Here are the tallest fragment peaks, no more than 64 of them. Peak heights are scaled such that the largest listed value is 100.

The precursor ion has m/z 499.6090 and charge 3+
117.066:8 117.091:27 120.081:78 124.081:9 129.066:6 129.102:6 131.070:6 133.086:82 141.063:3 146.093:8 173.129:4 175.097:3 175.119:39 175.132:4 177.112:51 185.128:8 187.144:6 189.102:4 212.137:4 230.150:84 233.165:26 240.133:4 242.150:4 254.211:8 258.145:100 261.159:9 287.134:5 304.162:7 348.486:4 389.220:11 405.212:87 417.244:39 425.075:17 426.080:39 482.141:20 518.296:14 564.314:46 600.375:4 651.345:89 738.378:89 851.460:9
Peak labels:
175.119,y1 +R
304.162,y2 +E
417.244,y3 +L
564.314,y4 +F
651.345,y5 +S
738.378,y6 +S
851.460,y7 +L
258.145,b2 +(cam)-SL
405.212,b3 +F
518.296,b4 +L
287.134,y2-17
240.133,b2-18
117.066,a1
230.150,a2
233.165,int LF-28
242.150,int LQ
261.159,int LF
389.220,int FLQ
120.081,immonium F
Assignment: (cam)-SLFLQLSSFLER (confidence 75%)
Measured neutral mass: 1495.805 Da

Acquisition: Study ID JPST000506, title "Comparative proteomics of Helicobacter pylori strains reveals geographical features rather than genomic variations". Recorded for this sample: organism: Helicobacter pylori. Digestion was done with trypsin.